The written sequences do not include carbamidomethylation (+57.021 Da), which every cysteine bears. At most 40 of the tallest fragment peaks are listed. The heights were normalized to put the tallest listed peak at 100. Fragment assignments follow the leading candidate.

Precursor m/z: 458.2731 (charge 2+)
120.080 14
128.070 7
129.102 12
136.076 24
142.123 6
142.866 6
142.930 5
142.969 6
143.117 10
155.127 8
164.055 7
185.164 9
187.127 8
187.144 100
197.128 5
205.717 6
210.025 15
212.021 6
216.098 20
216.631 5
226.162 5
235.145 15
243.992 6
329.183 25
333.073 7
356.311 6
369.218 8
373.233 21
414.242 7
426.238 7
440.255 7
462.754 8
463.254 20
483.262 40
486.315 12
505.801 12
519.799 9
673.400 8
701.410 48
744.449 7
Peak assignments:
mz,ion
155.127,y1
226.162,y2
373.233,y3
486.315,y4
701.410,y6
235.145,y4-NH3(2+)
197.128,b2-H2O
187.144,a2
216.098,internal-SQ
329.183,internal-ISQ
120.080,imm F
Rank 1: TISQLFAK(+8.01)
Match confidence: 99%
Modifications: a heavy SILAC label on K8; Elemental formula: C36[13C]6H70N8[15N]2O12; Monoisotopic mass: 914.5317 Da; Matched intensity: 49%; Backbone bonds with an ion: 5 of 7; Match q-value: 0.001

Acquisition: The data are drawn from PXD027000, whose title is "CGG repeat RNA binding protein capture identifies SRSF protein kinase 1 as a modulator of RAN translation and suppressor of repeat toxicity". The sample derives from Homo sapiens. Conditions of this sample: strain: HEK293T; material: cells; extract: FLAG pull-down of PP7-tagged RNA. The protease used was trypsin. Instrument used: Orbitrap Fusion. Fragmentation used: HCD.